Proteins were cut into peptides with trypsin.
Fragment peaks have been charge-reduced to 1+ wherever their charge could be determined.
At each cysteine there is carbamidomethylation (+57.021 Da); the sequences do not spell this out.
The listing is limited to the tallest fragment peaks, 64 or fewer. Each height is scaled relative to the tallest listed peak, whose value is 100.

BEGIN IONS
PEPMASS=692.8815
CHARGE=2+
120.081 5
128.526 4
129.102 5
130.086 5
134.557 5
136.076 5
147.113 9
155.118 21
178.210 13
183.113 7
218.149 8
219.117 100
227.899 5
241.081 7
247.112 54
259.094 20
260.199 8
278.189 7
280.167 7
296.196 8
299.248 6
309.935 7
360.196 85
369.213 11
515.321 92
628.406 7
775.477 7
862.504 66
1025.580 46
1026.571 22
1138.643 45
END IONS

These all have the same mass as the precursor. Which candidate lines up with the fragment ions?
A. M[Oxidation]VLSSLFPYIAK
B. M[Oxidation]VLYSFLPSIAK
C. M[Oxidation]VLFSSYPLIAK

B.

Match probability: 99%
Assignments: y1 (147.113), y2 (218.149), y5 (515.321), y6 (628.406), y7 (775.477), y8 (862.504), y9 (1025.580), y10 (1138.643), b2 (247.112), b3 (360.196), y1-H2O (129.102), y1-NH3 (130.086), b2-CH4SO (183.113), b3-CH4SO (296.196), a2 (219.117), internal PSIA (369.213), immonium F (120.081), immonium Y (136.076)